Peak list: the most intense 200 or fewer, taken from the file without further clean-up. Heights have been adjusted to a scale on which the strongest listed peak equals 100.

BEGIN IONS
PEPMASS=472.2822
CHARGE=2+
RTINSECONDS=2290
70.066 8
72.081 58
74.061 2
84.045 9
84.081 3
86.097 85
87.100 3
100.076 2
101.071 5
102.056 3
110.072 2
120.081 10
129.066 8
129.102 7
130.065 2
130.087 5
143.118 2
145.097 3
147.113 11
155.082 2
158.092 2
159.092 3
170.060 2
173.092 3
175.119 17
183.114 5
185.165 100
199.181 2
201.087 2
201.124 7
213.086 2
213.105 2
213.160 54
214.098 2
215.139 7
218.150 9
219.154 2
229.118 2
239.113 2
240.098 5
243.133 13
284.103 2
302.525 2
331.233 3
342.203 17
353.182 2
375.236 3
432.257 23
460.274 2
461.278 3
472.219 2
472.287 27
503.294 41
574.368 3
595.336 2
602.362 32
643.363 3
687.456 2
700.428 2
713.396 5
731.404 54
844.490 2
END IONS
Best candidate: VLEVAGSLR, confident
Modified residues: none; Calculated monoisotopic mass: 942.5498 Da; Mass error: +0.0 ppm; Explained intensity: 79%; Precursor neutral mass: 942.550 Da; Order not shown by the fragments: S7-L8
What each peak is: imm(V) (72.081), imm(E-H2O) (84.045), imm(L/I) (86.097), imm(L/I) isotope (87.100), internal AG-CO (101.071), imm(E) (102.056), internal AG (129.066), y1-NH3 (158.092), y1 (175.119), internal SL-H2O (183.114), a2 (185.165), internal SL (201.124), b2 (213.160), internal LE-CO (215.139), internal EV (229.118), internal LE (243.133), b3 (342.203), y3 (375.236), y4 (432.257), y5 (503.294), y6 (602.362), y7-H2O (713.396), y7 (731.404), y8 (844.490)

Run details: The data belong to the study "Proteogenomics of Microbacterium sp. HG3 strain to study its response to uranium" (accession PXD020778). Sample: Microbacterium sp. The sample: strain: HG3. The peptides result from digestion with trypsin. Acquired on Q Exactive HF.